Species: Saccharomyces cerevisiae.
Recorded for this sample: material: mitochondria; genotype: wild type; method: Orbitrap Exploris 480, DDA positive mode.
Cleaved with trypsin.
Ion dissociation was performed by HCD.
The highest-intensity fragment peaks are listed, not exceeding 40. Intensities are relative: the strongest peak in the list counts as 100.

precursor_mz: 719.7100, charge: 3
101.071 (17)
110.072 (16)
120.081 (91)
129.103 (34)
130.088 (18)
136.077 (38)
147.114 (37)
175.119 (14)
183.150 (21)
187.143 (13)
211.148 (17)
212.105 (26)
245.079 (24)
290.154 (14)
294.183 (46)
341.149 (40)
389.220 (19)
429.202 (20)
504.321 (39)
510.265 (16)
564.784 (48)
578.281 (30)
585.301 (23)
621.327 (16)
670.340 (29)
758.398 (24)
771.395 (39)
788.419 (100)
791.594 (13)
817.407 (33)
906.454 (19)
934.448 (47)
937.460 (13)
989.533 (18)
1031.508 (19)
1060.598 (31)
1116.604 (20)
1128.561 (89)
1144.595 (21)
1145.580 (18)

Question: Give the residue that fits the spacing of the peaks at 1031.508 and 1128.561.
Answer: Subtraction gives 97.053, which matches the residue mass of proline (P) (97.053).

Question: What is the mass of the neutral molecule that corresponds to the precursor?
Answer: Computed: 2156.108 Da. Method: (m/z − 1.00728) × 3.

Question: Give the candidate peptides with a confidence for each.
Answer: EDIAVAAFVLPNEPISNETK (99%)

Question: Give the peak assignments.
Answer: [(120.081, "imm(F)"), (129.103, "y1-H2O"), (130.088, "y1-NH3"), (147.114, "y1"), (183.150, "int LP-CO"), (211.148, "int LP"), (212.105, "int PN"), (245.079, "b2"), (290.154, "int AAF"), (341.149, "int PNE"), (389.220, "int VAAF"), (429.202, "b4"), (510.265, "b5-H2O"), (564.784, "y10^2"), (578.281, "y5"), (621.327, "y11^2"), (670.340, "b7"), (771.395, "y7-NH3"), (788.419, "y7"), (817.407, "b8"), (1031.508, "y9"), (1128.561, "y10")]

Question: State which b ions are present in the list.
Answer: b2, b4, b7 and b8.

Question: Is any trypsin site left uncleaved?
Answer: The peptide contains none.

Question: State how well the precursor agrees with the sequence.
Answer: From the calculated m/z, 719.7073, an error of +3.7 ppm follows.

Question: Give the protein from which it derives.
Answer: Mitochondrial nuclease (NUC1, P08466), residues 245 to 264.